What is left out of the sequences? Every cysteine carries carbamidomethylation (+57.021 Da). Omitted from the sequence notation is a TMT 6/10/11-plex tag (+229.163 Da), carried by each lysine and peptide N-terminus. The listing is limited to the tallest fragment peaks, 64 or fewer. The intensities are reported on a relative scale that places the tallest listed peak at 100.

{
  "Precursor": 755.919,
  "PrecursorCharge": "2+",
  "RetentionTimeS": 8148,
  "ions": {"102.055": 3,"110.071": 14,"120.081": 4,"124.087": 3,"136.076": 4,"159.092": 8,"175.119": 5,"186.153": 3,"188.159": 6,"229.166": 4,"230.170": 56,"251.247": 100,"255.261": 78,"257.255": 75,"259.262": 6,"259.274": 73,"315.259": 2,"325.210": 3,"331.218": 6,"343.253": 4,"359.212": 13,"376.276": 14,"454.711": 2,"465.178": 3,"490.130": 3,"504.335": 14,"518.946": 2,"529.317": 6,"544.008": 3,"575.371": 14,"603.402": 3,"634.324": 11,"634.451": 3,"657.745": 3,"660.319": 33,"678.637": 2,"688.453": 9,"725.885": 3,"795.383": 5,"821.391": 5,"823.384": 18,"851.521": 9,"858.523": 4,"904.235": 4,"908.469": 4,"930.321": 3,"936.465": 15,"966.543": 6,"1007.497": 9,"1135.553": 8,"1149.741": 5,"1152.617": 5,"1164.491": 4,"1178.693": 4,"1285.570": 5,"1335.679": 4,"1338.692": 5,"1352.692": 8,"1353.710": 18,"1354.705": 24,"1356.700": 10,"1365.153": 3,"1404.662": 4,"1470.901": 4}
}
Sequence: EWDYLAQK - firm
Elemental formula: C65[13C]8H109N13[15N]2O19 | Share of listed intensity explained: 32% | Cleavages seen: 7 of 7 | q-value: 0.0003 | Source protein: MORN repeat-containing protein 3 (MGAL_10B066686, A0A8B6D6L8) | Organism: Mytilus galloprovincialis | Neutral mass: 1509.823 Da | Order taken from the database: none
Peak identities: 376.276 y1+, 504.335 y2+, 575.371 y3+, 688.453 y4+, 851.521 y5+, 966.543 y6+, 1152.617 y7+, 359.212 b1+, 660.319 b3+, 823.384 b4+, 936.465 b5+, 1007.497 b6+, 1135.553 b7+, 331.218 a1+, 795.383 a4+, 908.469 a5+, 465.178 WDY internal, 102.055 immonium E, 136.076 immonium Y, 159.092 immonium W, 230.170 cleaved tag

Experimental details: The sample originates from Mytilus galloprovincialis. Experimental condition: run type: fraction series; material: gills; mixed conditions: control, solvent control (acetone) and TDCPP 10 µg/L at 7 and 28 days; extract: high pH reversed-phase peptide fraction; fraction: fraction 4. enzyme=trypsin. Instrument used: LTQ Orbitrap Elite.